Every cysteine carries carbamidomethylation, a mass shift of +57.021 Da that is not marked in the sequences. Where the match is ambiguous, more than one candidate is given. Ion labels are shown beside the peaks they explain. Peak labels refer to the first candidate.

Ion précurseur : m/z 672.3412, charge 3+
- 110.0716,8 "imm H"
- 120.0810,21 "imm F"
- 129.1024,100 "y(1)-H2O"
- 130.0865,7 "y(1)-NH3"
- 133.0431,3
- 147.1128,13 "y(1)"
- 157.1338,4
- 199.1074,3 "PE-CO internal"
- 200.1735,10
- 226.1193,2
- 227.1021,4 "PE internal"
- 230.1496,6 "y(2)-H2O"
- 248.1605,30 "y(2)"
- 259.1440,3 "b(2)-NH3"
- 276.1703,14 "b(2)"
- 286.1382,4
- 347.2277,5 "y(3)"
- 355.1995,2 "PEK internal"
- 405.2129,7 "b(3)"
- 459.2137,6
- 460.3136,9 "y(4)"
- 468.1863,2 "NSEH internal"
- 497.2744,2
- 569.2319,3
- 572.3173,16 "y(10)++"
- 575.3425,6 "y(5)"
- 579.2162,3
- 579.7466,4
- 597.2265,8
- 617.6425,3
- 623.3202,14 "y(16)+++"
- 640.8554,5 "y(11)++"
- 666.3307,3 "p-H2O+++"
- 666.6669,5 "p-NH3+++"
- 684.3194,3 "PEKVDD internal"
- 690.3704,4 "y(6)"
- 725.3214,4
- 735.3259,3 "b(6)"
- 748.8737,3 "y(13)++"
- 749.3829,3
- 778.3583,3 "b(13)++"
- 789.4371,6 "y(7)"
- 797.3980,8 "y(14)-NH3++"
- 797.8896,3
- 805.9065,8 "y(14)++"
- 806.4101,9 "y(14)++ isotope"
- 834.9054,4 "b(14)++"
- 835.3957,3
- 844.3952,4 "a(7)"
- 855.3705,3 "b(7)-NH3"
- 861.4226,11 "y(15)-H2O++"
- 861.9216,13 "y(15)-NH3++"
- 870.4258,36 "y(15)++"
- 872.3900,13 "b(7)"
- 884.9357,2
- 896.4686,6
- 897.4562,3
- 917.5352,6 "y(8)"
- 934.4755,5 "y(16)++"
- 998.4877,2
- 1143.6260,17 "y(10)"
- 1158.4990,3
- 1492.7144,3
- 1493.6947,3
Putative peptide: FKENSEHPEKVDDLVTK
Confidence: 99%
Modifications: none
Chemical formula: C88H139N23O31
Precursor mass error: +0.5 ppm
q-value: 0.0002
Protein: Uncharacterized protein (GEV33_006798, A0A8J6HLZ5)
Precursor neutral mass: 2014.002 Da
Residues whose order the peaks leave open: S5-E6, P8-E9

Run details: The sample analysed here came from Tenebrio molitor. Experimental condition: material: ovary; time: 1 days post-eclosion. Proteolytic enzyme: trypsin. The instrument in this experiment was Q Exactive HF; ions were fragmented by HCD.